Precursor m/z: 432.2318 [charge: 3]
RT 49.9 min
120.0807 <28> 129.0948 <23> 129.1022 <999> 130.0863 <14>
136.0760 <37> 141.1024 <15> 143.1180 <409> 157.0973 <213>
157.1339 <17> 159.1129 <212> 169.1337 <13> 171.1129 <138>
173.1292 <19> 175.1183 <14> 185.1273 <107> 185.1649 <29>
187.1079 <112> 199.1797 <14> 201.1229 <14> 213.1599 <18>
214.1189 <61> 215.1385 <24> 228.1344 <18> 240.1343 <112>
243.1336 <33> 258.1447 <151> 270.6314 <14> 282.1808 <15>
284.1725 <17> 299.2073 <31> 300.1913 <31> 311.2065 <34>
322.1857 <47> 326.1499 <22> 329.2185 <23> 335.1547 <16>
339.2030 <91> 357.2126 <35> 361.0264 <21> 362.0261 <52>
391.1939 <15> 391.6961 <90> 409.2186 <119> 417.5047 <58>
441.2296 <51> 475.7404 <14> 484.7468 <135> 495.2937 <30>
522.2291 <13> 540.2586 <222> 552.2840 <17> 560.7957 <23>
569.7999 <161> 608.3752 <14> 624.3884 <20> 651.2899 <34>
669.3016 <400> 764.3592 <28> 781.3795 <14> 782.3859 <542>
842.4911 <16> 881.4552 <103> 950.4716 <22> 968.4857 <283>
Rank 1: GVGISVLEMSHR(+10.01)
Confidence: near certain, 99%
Chemical formula: C48[13C]6H93N13[15N]4O17S
Calculated monoisotopic mass: 1293.6739 Da
From protein: Phosphoserine aminotransferase (PSAT1, Q9Y617)
Position in protein: 34-45
Observed mass: 1293.674 Da
Order not fixed by the main ion series: G1-V2
Peak identities:
120.0807 <28> [?] 129.0948 <23> [?] 129.1022 <999> [a2] 130.0863 <14> [?]
136.0760 <37> [?] 141.1024 <15> [?] 143.1180 <409> [internal GI-CO] 157.0973 <213> [b2]
157.1339 <17> [?] 159.1129 <212> [internal SV-CO] 169.1337 <13> [?] 171.1129 <138> [internal GI]
173.1292 <19> [internal IS-CO] 175.1183 <14> [?] 185.1273 <107> [y1] 185.1649 <29> [internal VL-CO]
187.1079 <112> [internal SV] 199.1797 <14> [?] 201.1229 <14> [internal IS] 213.1599 <18> [internal VL]
214.1189 <61> [b3] 215.1385 <24> [internal LE-CO] 228.1344 <18> [?] 240.1343 <112> [internal GIS-H2O]
243.1336 <33> [internal LE] 258.1447 <151> [internal GIS] 270.6314 <14> [y4++] 282.1808 <15> [internal ISV-H2O]
284.1725 <17> [?] 299.2073 <31> [?] 300.1913 <31> [internal ISV] 311.2065 <34> [?]
322.1857 <47> [y2] 326.1499 <22> [y5-H2O++] 329.2185 <23> [?] 335.1547 <16> [y5++]
339.2030 <91> [?] 357.2126 <35> [internal VGIS] 361.0264 <21> [?] 362.0261 <52> [?]
391.1939 <15> [?] 391.6961 <90> [y6++] 409.2186 <119> [y3] 417.5047 <58> [?]
441.2296 <51> [y7++] 475.7404 <14> [y8-H2O++] 484.7468 <135> [y8++] 495.2937 <30> [b6-H2O]
522.2291 <13> [?] 540.2586 <222> [y4] 552.2840 <17> [?] 560.7957 <23> [y10-H2O++]
569.7999 <161> [y10++] 608.3752 <14> [b7-H2O] 624.3884 <20> [?] 651.2899 <34> [y5-H2O]
669.3016 <400> [y5] 764.3592 <28> [?] 781.3795 <14> [?] 782.3859 <542> [y6]
842.4911 <16> [?] 881.4552 <103> [y7] 950.4716 <22> [y8-H2O] 968.4857 <283> [y8]

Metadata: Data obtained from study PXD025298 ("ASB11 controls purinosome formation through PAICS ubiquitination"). Species sampled: Homo sapiens. Recorded for this sample: material: kidney cells; treatment: proteasome inhibitor MG132; dose: 1 mM; time: 16 hours; medium: SILAC DMEM with 10% dialyzed fetal bovine serum; extract: K-ε-GG ubiquitin remnant peptide enrichment; method: SILAC (heavy Arg10/Lys6 vs light), Orbitrap Elite; silac mix: ASB11 overexpression (heavy) vs empty vector (light). The sample was digested using trypsin. Frag. method: HCD.